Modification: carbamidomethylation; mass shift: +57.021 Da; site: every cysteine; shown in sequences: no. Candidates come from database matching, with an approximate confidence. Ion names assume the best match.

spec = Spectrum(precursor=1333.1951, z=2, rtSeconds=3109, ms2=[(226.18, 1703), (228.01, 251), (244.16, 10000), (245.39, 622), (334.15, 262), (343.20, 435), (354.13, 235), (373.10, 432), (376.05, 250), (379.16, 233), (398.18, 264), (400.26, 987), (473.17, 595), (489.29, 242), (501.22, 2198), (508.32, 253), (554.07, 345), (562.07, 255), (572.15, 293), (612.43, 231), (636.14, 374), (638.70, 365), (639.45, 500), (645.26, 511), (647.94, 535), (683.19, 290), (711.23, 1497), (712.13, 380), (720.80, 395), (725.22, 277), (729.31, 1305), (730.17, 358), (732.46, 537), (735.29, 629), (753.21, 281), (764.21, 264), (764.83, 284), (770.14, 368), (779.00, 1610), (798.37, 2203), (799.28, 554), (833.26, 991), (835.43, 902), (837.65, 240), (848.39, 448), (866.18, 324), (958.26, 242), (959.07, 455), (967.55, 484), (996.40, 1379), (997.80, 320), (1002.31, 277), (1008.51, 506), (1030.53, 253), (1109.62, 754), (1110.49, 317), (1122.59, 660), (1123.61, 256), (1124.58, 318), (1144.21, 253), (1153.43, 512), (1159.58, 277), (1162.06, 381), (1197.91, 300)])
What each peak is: 343.20 (y3); 400.26 (y4); 645.26 (y7); 732.46 (y8); 833.26 (y9); 996.40 (y10); 1109.62 (y11); 373.10 (b3); 711.23 (b6); 798.37 (b7); 1008.51 (b9); 1122.59 (b10); 729.31 (b13²⁺); 779.00 (b14²⁺); 835.43 (b15²⁺); 226.18 (y2-H2O); 473.17 (a4); 244.16 (y2 or a2); 501.22 (b4 or y5); 712.13 (b6 13C); 799.28 (b7 13C); 1110.49 (y11 13C); 1123.61 (b10 13C)
Possible identities: {"DRTQPLSPLNTAYVIYTSGSTGVPK": "almost certain"}
Molecular formula: C118H189N31O39 | Bonds covered: 13 of 24 | Protein: Dimodular nonribosomal peptide synthase (dhbF, P45745) | Protein positions: 1657-1681

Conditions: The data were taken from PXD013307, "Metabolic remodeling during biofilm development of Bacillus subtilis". Organism: Bacillus subtilis subsp. subtilis NCIB 3610 = ATCC 6051 = DSM 10. Sample conditions: strain: NCIB 3610; material: pellicle biofilm cells; time: 28 h. Proteolytic enzyme: trypsin. Fragmentation used: HCD. Fragments were measured at unit resolution, so match them within 0.5 m/z.